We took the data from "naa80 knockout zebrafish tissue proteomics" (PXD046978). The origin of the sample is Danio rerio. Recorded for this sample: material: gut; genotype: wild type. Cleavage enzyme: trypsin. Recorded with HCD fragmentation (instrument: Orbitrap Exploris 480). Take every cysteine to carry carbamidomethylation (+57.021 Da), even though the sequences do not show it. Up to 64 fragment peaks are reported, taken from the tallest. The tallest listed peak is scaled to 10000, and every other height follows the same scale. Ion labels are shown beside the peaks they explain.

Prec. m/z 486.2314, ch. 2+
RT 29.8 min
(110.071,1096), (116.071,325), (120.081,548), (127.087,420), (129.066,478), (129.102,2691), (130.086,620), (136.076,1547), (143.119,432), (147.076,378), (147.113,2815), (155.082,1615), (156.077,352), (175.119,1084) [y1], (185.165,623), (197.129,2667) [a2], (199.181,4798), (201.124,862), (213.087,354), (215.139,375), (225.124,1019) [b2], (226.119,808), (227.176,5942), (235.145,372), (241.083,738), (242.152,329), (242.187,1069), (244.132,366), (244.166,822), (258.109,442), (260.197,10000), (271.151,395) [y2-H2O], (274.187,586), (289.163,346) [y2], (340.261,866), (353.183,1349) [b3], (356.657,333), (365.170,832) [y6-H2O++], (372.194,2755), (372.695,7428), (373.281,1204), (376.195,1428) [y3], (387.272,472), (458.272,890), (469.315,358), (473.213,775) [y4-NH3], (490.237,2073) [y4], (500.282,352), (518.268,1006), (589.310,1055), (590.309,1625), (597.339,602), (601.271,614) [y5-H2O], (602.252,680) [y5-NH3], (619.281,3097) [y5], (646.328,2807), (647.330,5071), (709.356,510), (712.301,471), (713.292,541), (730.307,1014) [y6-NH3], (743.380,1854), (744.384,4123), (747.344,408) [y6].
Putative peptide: [-17.0265]-QLQENSNR (prob. 99%)
Modified residues: cyclisation to pyroglutamate on the N-terminus; Molecular formula: C38H62N14O16; Theoretical neutral mass: 970.4468 Da; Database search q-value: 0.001; Protein's organism: Danio rerio; Neutral mass: 970.448 Da; Order taken from the database: Q1-L2